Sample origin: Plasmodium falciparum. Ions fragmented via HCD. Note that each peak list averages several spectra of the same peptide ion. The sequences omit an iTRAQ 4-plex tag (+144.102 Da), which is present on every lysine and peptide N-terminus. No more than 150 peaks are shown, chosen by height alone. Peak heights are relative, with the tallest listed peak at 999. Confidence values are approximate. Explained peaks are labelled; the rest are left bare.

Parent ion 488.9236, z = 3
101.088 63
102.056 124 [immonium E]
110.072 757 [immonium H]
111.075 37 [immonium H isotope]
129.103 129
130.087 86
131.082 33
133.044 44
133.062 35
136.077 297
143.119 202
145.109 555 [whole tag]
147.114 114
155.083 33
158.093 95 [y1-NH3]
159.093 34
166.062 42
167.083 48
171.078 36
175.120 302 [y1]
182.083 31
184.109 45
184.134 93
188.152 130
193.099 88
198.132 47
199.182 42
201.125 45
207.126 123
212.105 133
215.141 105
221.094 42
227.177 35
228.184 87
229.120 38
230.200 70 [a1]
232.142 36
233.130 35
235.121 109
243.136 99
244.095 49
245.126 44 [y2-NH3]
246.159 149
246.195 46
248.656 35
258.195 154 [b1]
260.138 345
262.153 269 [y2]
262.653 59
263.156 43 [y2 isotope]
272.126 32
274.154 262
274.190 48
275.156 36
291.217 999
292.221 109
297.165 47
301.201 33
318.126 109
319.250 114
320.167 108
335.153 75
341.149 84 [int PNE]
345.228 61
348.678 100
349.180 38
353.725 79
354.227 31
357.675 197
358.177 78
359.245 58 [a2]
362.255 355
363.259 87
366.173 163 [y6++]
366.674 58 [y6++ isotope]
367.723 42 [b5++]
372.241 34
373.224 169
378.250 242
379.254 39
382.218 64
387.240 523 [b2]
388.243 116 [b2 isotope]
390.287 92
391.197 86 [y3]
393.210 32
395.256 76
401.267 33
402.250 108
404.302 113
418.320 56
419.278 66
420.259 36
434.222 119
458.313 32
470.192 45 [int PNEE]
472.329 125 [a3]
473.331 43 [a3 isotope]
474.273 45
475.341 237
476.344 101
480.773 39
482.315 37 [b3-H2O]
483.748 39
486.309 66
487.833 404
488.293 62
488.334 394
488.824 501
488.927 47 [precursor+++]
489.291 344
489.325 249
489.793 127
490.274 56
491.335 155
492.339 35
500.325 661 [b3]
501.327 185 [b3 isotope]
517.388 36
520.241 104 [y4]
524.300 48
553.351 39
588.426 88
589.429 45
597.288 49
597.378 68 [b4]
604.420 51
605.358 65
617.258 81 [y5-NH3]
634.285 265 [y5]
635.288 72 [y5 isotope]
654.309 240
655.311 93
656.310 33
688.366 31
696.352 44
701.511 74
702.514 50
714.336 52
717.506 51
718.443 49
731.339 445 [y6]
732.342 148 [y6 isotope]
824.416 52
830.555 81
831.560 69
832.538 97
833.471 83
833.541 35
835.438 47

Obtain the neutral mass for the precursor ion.
Multiplying (m/z − 1.00728) by 3 gives a neutral mass of 1463.749 Da.

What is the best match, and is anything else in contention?
IELPHPNEESR (0.99)

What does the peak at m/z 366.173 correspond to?
The peak at m/z 366.173 is assigned to y6++, which represents the last 6 residues (PNEESR), charge 2+.